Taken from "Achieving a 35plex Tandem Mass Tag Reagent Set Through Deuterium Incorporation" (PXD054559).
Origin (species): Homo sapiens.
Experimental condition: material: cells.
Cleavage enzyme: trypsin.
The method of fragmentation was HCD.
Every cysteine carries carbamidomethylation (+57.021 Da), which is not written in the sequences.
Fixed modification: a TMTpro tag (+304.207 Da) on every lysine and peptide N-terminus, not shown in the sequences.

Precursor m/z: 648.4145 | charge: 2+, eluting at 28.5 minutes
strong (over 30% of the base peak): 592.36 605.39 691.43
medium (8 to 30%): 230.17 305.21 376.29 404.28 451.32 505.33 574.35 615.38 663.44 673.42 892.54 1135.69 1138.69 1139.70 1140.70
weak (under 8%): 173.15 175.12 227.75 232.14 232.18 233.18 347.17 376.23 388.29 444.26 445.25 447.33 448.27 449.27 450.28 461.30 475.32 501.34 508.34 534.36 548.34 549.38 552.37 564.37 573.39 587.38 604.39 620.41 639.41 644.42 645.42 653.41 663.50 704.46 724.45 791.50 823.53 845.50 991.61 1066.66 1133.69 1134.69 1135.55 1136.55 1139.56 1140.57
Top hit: VTSVPGK (prob. 0.99)
Chemical formula: C46[13C]14H104N10[15N]4O16 | Calculated mass: 1294.8106 Da | Precursor error: +3.0 ppm | Explained intensity: 67% | Backbone bonds with an ion: 6 of 6 | Order not fixed by the main ion series: none
Ions assigned:
ion	m/z
y1	451.32
y2	508.34
y3	605.39
y4	704.46
y5	791.50
y6	892.54
b1	404.28
b2	505.33
b3	592.36
b4	691.43
b6	845.50
y3-H2O	587.38
b3-H2O	574.35
b4-H2O	673.42
a1	376.29
a3	564.37
a4	663.44
precursor-H2O^2+	639.41
whole tag	305.21